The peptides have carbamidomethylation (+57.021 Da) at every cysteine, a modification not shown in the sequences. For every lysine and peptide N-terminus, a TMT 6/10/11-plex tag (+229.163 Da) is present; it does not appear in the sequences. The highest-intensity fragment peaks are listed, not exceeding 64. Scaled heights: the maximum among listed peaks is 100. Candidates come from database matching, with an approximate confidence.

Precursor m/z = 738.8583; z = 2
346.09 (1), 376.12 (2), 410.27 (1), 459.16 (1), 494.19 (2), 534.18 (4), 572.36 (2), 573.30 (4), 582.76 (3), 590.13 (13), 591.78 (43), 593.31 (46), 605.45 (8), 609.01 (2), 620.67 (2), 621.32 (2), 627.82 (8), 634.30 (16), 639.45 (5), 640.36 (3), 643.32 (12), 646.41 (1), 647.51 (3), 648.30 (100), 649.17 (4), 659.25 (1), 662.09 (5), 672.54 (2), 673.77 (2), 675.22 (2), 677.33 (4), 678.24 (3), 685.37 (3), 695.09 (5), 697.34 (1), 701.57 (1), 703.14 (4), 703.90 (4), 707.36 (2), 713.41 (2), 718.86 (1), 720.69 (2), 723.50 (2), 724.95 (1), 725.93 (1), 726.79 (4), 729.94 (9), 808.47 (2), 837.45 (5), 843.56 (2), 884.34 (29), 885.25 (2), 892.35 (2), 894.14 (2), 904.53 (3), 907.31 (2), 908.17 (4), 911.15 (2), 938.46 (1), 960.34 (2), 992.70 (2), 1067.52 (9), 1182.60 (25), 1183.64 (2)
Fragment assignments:
- b2, 494.19
- b3, 593.31
- p-H2O^2+, 729.94
- b5, 837.45
- y7, 884.34
- y7 13C, 885.25
- b6, 938.46
- b7, 1067.52
- b8, 1182.60
- b8 13C, 1183.64
Best candidate: TYVPM(+15.99)TEDIY
Match confidence: almost certain, 99%
Not ruled out: none in contention
Mods: oxidation on M5 | Monoisotopic mass: 1475.7057 Da | Mass error: -2.5 ppm | Explained intensity: 29% | Neutral mass: 1475.702 Da | Termini: one end was not made by the enzyme | Residues the ladder does not order: T1-Y2, P4-M5, I9-Y10

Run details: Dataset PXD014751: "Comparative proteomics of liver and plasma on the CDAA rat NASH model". The sample under study is from Rattus norvegicus. For digestion, trypsin was used. The fragmentation method was CID, and the measurements were made on Orbitrap Fusion Lumos. Fragment tolerance: 0.5 m/z.